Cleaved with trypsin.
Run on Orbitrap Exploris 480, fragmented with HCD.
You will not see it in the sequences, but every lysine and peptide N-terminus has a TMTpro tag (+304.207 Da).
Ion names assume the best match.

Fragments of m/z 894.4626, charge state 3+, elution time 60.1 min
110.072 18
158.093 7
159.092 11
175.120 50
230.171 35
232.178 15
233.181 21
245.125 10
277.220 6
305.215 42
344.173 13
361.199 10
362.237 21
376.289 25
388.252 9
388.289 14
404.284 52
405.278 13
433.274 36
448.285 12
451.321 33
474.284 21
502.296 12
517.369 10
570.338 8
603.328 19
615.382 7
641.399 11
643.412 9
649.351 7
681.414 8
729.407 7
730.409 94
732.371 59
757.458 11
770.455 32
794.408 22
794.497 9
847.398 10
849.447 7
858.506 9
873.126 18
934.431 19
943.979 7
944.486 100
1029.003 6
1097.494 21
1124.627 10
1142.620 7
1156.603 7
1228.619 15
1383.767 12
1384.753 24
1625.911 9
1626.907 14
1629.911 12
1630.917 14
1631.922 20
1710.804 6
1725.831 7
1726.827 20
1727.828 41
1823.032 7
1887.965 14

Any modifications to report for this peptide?
Yes. To report: oxidation on M1.

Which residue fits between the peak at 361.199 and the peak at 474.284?
The distance between the peaks is 113.085, which fits the residue mass of leucine or isoleucine (L/I), 113.084.

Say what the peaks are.
175.12 (y1 +R), 361.20 (y2 +W), 474.28 (y3 +I), 603.33 (y4 +E), 732.37 (y5 +E), 847.40 (y6 +D), 934.43 (y7 +S), 1097.49 (y8 +Y), 1887.97 (y12), 944.49 (y12++), 794.41 (b4), 158.09 (y1-NH3), 344.17 (y2-NH3), 502.30 (b2-CH4SO), 615.38 (b3-CH4SO), 730.41 (b4-CH4SO), 873.13 (precursor-CH4SO+++), 159.09 (immonium W), 305.22 (tag ion)

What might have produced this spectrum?
M(+15.99)NLDPFNKYSDEEIWR
Reliability: very high

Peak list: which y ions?
y1, y2, y3, y4, y5, y6, y7, y8 and y12.

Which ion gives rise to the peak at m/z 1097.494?
At m/z 1097.494: y8, corresponding to the last 8 residues (YSDEEIWR), charge 1+.

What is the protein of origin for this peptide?
ATP-binding cassette sub-family C member 2 (Abcc2, Q8VI47), residues 1391 to 1406; number of other genes with the same peptide: 2.

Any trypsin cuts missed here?
1 altogether: after K8.